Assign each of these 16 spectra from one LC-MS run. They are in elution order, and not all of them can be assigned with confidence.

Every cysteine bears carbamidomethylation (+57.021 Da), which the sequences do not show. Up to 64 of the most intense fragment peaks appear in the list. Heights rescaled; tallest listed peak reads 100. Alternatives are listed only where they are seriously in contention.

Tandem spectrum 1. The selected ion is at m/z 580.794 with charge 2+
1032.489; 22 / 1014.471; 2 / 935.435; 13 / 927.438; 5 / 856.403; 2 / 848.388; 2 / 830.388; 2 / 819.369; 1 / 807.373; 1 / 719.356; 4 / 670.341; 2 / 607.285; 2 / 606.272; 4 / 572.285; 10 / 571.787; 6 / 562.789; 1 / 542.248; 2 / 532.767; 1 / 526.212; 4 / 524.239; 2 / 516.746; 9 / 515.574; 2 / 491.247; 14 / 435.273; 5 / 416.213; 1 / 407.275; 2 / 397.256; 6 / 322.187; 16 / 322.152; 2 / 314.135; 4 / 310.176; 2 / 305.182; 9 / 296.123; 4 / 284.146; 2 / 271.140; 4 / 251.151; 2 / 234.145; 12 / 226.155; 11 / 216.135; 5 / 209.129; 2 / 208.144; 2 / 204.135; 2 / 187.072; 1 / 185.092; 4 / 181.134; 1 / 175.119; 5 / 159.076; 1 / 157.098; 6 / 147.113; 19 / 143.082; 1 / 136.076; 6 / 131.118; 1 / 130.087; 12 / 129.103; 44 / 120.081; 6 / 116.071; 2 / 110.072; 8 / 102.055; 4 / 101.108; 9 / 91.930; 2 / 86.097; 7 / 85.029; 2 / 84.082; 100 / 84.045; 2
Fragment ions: 175.119 y1+, 491.247 y4+, 807.373 y6+, 1032.489 y8+, 516.746 y8++, 670.341 b5+, 101.108 a1+, 571.787 precursor-H2O++, 572.285 precursor-NH3++, 84.045 imm. Q-NH3, 84.082 imm. K-NH3
Best hit: KQPRCQMGR
Match confidence: 0.25
Close rivals: PKSSEDSVPSK, 0.15
Observed mass: 1159.573 Da

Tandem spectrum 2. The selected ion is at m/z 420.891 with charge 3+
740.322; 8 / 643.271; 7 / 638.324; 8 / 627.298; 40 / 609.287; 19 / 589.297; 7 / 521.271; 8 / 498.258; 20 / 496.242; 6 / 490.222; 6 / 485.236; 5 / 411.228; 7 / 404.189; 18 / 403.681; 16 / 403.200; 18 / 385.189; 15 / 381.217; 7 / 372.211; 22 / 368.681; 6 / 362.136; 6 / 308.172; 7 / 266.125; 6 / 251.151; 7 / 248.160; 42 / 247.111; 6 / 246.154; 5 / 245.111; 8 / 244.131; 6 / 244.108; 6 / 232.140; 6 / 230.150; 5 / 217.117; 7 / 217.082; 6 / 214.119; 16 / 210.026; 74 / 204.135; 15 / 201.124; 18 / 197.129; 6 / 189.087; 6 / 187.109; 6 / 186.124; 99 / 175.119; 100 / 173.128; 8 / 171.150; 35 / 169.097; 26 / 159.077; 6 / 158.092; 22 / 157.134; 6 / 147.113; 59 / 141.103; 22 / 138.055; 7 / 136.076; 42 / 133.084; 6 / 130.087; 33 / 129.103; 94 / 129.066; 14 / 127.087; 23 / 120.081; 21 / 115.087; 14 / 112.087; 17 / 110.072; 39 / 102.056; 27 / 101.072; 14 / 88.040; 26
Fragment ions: none
Best hit: no confident match
Observed mass: 1259.651 Da

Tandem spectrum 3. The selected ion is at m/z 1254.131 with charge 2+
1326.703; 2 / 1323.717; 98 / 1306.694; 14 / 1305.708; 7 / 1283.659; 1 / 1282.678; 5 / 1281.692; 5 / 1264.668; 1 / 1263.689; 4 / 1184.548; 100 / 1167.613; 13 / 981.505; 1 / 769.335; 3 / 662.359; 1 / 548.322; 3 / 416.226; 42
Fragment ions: none
Best hit: unassigned
Observed mass: 2506.247 Da

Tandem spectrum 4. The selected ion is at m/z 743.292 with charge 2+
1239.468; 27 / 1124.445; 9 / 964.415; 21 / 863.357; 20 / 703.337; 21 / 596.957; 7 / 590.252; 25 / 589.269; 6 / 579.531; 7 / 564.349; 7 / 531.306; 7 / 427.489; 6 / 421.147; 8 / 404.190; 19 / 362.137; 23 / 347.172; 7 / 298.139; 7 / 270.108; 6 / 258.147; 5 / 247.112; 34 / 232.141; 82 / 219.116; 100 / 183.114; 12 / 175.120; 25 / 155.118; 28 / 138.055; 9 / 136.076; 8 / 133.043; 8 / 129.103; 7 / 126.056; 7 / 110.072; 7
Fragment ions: 175.120 y1+, 1239.468 y10+, 247.112 b2+, 183.114 b2-CH4SO+, 219.116 a2+, 133.043 imm. C(cam), 136.076 imm. Y
Best hit: VM[Oxidation]YCGLUSYGLR
Match confidence: 0.25
Observed mass: 1484.569 Da

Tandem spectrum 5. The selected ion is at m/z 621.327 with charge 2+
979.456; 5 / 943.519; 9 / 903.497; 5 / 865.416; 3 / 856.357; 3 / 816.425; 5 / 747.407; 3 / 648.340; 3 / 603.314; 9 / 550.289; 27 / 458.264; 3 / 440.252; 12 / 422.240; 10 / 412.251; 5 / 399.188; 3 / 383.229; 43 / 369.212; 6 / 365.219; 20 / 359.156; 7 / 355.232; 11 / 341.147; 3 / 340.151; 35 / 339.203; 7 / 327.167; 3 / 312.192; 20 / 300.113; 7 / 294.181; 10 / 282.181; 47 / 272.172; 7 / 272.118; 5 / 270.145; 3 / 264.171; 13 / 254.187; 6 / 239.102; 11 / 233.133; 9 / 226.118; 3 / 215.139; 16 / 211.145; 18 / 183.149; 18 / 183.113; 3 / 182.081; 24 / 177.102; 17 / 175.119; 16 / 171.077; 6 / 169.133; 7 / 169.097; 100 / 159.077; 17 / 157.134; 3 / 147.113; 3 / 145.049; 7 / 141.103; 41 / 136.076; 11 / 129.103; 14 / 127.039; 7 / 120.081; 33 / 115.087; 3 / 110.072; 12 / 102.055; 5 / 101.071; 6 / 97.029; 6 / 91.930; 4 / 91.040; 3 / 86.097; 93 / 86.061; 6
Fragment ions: none
Best hit: no peptide assigned
Observed mass: 1240.639 Da

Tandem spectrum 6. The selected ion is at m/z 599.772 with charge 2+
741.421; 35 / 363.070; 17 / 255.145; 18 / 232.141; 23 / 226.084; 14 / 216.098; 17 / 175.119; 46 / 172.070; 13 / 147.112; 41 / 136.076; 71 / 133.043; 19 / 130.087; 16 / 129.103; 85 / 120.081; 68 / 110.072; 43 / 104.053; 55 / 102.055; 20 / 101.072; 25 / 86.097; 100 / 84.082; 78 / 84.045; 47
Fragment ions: none
Best hit: unknown
Observed mass: 1197.529 Da

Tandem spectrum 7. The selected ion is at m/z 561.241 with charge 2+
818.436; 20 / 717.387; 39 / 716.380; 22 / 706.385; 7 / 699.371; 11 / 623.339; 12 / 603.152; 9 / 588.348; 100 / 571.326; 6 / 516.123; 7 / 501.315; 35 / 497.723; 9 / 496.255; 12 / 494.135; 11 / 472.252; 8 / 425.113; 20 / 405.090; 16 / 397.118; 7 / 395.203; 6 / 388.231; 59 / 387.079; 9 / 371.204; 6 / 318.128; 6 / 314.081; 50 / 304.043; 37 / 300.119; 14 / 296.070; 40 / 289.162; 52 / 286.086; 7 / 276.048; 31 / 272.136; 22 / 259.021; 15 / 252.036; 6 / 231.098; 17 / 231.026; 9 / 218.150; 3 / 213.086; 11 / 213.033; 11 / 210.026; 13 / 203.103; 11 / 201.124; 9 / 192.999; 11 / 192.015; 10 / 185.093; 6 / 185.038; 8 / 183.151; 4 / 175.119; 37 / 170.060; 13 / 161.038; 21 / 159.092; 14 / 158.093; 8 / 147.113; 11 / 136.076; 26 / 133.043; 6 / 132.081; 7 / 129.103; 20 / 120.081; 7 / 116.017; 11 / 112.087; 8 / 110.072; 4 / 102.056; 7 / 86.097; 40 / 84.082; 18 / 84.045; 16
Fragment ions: none
Best hit: none found
Observed mass: 1120.467 Da

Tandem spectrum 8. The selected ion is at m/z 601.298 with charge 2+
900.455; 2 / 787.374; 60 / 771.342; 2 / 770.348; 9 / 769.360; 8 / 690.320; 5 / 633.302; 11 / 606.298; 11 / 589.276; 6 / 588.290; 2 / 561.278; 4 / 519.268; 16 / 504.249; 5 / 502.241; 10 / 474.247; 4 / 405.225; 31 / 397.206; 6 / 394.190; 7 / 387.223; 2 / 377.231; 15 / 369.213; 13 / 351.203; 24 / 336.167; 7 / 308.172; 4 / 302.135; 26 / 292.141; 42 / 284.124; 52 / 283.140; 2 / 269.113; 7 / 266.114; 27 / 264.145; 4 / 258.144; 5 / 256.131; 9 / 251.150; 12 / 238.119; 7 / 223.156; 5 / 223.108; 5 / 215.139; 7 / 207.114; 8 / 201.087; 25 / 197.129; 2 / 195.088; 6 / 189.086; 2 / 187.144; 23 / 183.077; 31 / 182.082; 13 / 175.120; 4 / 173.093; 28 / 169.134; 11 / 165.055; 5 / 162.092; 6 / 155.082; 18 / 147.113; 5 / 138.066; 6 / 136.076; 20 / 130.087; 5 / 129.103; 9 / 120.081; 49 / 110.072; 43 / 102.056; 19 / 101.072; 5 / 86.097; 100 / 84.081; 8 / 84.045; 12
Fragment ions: none
Best hit: unidentified
Observed mass: 1200.581 Da

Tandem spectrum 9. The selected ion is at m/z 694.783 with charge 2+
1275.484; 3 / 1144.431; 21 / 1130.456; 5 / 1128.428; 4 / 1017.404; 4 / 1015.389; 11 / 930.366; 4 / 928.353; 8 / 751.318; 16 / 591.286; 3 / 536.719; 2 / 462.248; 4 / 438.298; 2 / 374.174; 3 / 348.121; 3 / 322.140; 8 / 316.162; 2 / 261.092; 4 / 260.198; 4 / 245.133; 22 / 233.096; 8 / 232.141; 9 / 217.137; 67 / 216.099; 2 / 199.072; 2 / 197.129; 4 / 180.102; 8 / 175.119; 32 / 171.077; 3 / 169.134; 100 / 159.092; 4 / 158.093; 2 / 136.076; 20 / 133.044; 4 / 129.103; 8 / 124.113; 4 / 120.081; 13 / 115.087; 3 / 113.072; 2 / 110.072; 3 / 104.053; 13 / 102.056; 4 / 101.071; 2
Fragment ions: none
Best hit: no peptide assigned
Observed mass: 1387.551 Da

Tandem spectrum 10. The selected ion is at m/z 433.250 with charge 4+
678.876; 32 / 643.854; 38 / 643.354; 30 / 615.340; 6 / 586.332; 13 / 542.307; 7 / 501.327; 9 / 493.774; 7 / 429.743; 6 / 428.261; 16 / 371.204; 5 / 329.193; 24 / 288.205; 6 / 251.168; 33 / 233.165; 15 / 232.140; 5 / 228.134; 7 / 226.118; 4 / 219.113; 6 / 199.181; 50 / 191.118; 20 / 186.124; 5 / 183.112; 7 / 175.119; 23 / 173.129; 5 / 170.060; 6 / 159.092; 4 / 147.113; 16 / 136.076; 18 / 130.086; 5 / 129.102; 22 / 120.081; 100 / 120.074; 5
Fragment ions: none
Best hit: none found
Observed mass: 1728.971 Da

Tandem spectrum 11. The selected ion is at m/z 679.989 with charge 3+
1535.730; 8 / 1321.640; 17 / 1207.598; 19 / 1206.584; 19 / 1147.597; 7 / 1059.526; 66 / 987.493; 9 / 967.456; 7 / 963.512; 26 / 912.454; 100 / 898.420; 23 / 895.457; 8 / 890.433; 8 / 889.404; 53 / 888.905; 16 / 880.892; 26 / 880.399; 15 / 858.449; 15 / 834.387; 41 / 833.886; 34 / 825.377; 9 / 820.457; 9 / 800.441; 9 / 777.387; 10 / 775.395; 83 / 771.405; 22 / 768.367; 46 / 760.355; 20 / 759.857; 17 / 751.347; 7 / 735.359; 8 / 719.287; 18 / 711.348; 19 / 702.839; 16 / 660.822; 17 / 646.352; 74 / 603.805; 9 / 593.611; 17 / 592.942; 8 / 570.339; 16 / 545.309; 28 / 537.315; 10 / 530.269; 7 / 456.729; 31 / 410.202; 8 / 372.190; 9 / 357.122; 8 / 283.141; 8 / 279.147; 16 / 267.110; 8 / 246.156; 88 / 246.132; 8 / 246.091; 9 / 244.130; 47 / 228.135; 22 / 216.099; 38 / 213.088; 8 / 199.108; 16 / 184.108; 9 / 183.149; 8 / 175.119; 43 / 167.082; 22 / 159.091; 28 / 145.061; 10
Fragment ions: none
Best hit: no peptide assigned
Observed mass: 2036.945 Da

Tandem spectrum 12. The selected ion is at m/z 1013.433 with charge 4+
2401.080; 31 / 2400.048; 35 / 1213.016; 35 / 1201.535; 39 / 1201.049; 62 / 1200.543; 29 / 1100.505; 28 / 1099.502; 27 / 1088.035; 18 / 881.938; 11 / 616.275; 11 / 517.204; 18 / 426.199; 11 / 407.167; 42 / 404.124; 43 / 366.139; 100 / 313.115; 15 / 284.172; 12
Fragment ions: none
Best hit: no reliable match
Observed mass: 4049.703 Da

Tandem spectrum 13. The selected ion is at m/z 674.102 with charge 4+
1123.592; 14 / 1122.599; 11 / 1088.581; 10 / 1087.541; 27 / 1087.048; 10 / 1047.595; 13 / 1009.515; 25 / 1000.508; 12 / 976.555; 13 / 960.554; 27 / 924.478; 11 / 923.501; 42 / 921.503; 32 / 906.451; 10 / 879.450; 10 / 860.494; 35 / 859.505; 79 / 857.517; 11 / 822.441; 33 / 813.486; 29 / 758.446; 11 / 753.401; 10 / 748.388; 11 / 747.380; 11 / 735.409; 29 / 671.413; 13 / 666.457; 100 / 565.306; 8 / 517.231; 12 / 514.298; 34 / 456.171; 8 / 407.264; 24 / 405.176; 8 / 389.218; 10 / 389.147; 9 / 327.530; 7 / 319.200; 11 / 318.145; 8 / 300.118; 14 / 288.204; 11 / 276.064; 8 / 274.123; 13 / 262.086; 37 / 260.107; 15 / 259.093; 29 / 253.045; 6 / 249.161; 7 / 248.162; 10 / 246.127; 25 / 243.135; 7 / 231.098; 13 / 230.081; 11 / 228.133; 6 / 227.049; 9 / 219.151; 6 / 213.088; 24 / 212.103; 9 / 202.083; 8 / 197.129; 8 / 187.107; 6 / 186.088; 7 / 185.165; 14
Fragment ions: 248.162 y2+, 319.200 y3+, 565.306 y5+, 735.409 y7+, 822.441 y8+, 921.503 y9+, 1000.508 b9+, 1087.541 b10+, 671.413 y7-CH4SO+, 758.446 y8-CH4SO+, 857.517 y9-CH4SO+, 228.133 a3+
Best hit: TGPM[Oxidation]KEINLSPDSSSVIVSGLM[Oxidation]VATK
Match confidence: 0.90
Modifications: oxidation on M4 and oxidation on M22; Elemental formula: C114H197N29O41S2; Protein's organism: Mus musculus; Observed mass: 2692.379 Da; Order not shown by the fragments: T1-L9, P11-I17, G20-L21, M22-V23, T25-K26

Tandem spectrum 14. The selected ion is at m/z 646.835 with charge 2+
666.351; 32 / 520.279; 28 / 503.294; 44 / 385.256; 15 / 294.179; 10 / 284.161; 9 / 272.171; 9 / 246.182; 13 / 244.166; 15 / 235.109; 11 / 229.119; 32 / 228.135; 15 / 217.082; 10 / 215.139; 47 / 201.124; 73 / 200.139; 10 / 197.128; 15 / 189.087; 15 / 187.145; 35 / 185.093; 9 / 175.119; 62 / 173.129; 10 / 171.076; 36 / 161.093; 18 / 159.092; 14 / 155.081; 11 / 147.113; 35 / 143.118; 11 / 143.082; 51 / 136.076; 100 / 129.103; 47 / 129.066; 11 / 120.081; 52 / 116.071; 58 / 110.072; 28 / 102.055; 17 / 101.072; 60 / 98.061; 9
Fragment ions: none
Best hit: no confident match
Observed mass: 1291.655 Da

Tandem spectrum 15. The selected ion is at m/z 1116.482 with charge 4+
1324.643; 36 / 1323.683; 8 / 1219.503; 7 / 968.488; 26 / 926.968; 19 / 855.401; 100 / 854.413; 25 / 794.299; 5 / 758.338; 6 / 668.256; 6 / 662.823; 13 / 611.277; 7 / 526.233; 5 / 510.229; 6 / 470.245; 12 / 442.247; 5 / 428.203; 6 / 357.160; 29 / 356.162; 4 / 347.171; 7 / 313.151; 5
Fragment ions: none
Best hit: no confident match
Observed mass: 4461.899 Da

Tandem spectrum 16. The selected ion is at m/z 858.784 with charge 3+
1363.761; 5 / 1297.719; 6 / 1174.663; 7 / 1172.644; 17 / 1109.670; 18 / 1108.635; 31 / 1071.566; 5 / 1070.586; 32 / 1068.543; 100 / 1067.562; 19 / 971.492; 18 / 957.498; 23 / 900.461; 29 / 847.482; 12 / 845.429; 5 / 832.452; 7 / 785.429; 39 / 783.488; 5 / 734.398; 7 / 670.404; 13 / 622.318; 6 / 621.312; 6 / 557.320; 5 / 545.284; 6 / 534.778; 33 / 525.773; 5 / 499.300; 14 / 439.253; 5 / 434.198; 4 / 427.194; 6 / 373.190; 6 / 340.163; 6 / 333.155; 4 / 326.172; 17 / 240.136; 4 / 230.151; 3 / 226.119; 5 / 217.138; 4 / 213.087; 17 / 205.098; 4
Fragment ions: none
Best hit: no peptide assigned
Observed mass: 2573.330 Da

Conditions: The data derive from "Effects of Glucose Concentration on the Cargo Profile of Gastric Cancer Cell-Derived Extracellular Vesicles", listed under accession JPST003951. Source species: Mus musculus. Recorded for this sample: strain: GAN-KP gastric cancer cells; material: extracellular vesicles from conditioned medium. Proteins were cut into peptides with trypsin. Tandem mass spectra were obtained on Q Exactive.